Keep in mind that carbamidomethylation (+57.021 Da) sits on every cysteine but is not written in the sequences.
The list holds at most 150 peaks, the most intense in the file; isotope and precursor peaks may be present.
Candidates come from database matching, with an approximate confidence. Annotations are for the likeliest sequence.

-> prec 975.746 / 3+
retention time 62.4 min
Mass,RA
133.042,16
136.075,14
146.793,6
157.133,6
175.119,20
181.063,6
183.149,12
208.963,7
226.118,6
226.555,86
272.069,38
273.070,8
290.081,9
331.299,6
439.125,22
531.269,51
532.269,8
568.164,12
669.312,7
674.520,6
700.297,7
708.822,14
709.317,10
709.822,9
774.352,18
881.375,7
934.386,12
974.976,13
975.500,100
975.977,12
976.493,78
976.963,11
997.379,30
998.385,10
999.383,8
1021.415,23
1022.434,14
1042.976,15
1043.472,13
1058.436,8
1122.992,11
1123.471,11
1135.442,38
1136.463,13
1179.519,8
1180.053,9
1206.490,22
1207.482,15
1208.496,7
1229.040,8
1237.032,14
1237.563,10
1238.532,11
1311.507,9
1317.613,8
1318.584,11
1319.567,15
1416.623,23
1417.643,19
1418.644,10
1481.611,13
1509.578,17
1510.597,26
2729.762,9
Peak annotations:
133.042	immonium C(cam)
136.075	immonium Y
175.119	y1
272.069	b2-18
273.070	b2-18 isotope
290.081	b2
439.125	int(CYD)
531.269	y4
532.269	y4 isotope
568.164	b4
700.297	y12-17^2
708.822	y12^2
774.352	y6
934.386	y7
997.379	b7
998.385	b7 isotope
999.383	b7 2nd isotope
1021.415	y8
1042.976	y18^2
1043.472	y18^2 isotope
1122.992	y19^2
1135.442	y9
1179.519	y20^2
1206.490	y10
1237.032	y21^2
1311.507	b10
1318.584	y22^2
1319.567	y11
1416.623	y12
1509.578	b12
Best candidate: [+42.0106]-SCYDLCRPCGPTPLANSCNEPCVR [high]
Formula: C117H185N37O41S5 | Theoretical neutral mass: 2924.2132 Da | Precursor neutral mass: 2924.216 Da | Order not shown by the fragments: S1-C2, P8-G10, P11-T12, N19-E20, P21-V23

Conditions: Sample details: material: tomb wall material. Protein digestion was performed with trypsin. What were the spectra measured on? Orbitrap Exploris 480.